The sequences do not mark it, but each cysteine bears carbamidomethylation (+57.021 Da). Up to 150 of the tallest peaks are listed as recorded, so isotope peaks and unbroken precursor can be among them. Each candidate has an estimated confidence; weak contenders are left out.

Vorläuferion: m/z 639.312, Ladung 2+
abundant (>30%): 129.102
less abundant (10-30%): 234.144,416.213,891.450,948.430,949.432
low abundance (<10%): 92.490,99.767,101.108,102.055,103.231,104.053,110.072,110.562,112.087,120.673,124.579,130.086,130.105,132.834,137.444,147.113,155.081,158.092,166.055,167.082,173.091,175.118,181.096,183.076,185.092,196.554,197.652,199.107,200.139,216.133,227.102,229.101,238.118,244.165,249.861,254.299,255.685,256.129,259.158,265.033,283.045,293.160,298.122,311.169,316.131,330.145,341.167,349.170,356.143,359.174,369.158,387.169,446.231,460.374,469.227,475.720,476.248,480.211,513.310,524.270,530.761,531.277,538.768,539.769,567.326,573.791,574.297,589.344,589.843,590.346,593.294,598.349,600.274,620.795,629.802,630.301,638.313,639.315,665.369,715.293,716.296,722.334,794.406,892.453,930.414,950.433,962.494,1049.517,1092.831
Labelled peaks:
129.10 → y1-H2O
891.45 → y8
416.21 → y4
147.11 → y1
630.30 → p-H2O^2
104.05 → imm(M)
130.11 → y1-H2O iso1
130.09 → y1-NH3
316.13 → b3
892.45 → y8 iso1
1049.52 → y10
256.13 → internal-PSA
298.12 → b3-H2O
446.23 → y8^2
238.12 → internal-PSA-H2O
369.16 → b4-H2O
573.79 → y11^2
229.10 → b2
476.25 → internal-PSYK
639.32 → p^2
962.49 → y9
794.41 → y7
359.17 → a4
574.30 → y11^2 iso1
101.11 → imm(K)
387.17 → b4
Proposed sequence: MPSAPSYKPGDK (confidence 99%)
Bonds covered: 7 of 11
Protein: Transketolase (TKT, A0A671VZ43)
Residues: 304-315
Taxon: Sparus aurata
Observed mass: 1276.609 Da

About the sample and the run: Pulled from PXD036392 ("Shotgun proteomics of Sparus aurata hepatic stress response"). Taxonomy: Sparus aurata. Sample details: material: liver; trial: hypoxia; time: 48 h. Proteins were proteolysed with trypsin. The data come from Q Exactive.